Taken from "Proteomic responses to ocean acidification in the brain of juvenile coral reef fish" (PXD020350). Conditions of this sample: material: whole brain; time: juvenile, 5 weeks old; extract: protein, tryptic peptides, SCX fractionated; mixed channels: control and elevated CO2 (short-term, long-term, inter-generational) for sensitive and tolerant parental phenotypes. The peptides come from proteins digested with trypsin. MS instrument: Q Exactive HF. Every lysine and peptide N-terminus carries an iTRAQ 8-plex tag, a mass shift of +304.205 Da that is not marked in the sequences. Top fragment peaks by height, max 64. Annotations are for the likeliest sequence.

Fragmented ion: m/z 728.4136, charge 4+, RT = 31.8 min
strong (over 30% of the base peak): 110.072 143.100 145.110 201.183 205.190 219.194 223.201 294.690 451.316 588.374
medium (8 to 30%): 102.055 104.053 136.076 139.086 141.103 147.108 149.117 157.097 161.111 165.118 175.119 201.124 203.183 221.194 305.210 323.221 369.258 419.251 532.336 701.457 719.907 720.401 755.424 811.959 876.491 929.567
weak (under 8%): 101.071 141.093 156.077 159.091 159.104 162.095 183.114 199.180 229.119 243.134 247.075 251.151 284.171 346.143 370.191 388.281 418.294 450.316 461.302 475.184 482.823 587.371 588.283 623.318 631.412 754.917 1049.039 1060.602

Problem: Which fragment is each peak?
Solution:
  451.316 y1+ +K
  588.374 y2+ +H
  294.690 y2++
  701.457 y3+ +L
  929.567 y5+ +DL
  1060.602 y6+ +M
  369.258 b1++ +K
  482.823 b3++ +IN
  755.424 b8++
  811.959 b9++ +I
  1049.039 b13++
  346.143 internal VMD
  475.184 internal EVMD
  102.055 imm(E)
  104.053 imm(M)
  110.072 imm(H)
  305.210 whole tag

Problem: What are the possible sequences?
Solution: KINTEEDAIEVMDLLHK
Probability: 99%
Next best: none